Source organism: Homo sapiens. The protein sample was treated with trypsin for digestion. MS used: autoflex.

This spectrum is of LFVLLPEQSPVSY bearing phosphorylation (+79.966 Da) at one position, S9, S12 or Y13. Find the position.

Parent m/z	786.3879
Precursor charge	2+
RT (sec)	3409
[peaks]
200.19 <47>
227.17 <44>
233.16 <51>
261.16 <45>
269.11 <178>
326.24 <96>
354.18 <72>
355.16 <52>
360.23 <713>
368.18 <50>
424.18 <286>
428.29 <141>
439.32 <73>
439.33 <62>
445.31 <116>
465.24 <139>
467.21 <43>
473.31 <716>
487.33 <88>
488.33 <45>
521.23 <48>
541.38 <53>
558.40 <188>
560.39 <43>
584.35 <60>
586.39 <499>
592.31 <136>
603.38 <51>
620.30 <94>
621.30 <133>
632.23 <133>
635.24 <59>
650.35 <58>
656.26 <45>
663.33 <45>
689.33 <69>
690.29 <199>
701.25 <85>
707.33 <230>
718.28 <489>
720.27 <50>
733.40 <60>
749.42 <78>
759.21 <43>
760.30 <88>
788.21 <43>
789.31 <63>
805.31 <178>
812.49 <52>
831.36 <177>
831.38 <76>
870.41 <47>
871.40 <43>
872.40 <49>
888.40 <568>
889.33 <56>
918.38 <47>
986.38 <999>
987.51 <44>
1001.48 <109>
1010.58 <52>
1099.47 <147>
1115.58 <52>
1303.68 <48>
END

The modification must be on S9, not on S12, to fit y2 at 269.11, y3 at 368.18 and y4 at 465.24. y2 at 269.11, y3 at 368.18 and y4 at 465.24 can be explained by S9 but not by Y13. The answer is S9, corresponding to LFVLLPEQS[Phospho]PVSY.

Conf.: confident
Labelled peaks: 261.16 [b2] | 269.11 [y2] | 326.24 [internal VLL] | 355.16 [internal PEQ] | 360.23 [b3] | 368.18 [y3] | 445.31 [a4] | 465.24 [y4] | 473.31 [b4] | 558.40 [a5] | 586.39 [b5] | 632.23 [y5] | 718.28 [internal PEQS[Phospho]PV] | 760.30 [y6] | 812.49 [b7] | 888.40 [y8-H3PO4] | 889.33 [y7] | 986.38 [y8] | 1001.48 [y9-H3PO4] | 1099.47 [y9] | 1303.68 [b11]